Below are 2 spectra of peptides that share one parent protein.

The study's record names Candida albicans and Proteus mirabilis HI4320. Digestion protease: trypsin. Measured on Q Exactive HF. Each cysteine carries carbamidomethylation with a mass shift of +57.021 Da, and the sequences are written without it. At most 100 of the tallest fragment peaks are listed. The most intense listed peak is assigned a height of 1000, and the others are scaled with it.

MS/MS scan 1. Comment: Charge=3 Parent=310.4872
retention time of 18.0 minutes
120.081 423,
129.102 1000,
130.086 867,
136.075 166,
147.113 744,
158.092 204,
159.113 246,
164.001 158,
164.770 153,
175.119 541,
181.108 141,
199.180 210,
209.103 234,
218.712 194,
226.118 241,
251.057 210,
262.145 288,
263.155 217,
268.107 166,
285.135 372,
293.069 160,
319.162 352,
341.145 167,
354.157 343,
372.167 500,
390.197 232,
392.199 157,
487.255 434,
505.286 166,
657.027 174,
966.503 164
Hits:
- SFHAPAGDK	almost certain
Peak labels: {"129.102": "y1-H2O", "130.086": "y1-NH3", "147.113": "y1", "372.167": "b3", "487.255": "y5", "120.081": "Imm-F", "285.135": "int(FH)", "319.162": "y3", "354.157": "b3-H2O", "226.118": "int(PAG)", "209.103": "int(HA)", "390.197": "y4", "341.145": "int(PAGD)", "181.108": "int(HA-CO)"}

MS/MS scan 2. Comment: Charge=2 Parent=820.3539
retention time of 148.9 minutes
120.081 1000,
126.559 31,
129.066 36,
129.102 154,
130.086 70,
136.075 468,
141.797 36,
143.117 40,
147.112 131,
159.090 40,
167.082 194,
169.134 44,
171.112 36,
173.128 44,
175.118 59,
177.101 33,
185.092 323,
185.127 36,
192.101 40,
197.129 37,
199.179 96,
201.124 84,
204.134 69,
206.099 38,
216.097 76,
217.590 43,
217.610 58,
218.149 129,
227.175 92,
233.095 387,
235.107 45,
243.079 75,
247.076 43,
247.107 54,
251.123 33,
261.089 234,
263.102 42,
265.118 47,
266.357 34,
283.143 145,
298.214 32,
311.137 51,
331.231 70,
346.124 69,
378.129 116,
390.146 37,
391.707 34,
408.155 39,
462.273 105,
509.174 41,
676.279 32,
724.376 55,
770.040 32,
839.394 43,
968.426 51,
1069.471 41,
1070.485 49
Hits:
- EMFYTEDFDMLAK	almost certain
Peak labels: {"120.081": "Imm-F", "136.075": "Imm-Y", "233.095": "a2", "261.089": "b2", "129.102": "y1-H2O", "283.143": "int(FY-CO)", "147.112": "y1", "218.149": "y2", "378.129": "int(DFD)", "462.273": "y4", "201.124": "y2-NH3", "243.079": "b2-H2O", "130.086": "y1-NH3", "331.231": "y3", "346.124": "int(TED)", "724.376": "y6", "247.107": "int(YT-H2O)", "968.426": "y8", "311.137": "int(FY)", "265.118": "int(YT)", "235.107": "int(DF-CO)", "839.394": "y7", "263.102": "int(DF)", "1069.471": "y9", "408.155": "b3", "390.146": "b3-H2O", "185.127": "int(LA)"}

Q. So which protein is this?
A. Na(+)-translocating NADH-quinone reductase subunit F (nqrF, B4EUT9, Proteus mirabilis).

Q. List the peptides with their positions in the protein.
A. SFHAPAGDK (46-54), EMFYTEDFDMLAK (316-328).

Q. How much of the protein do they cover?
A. They account for 22 of the protein's 408 residues (5%).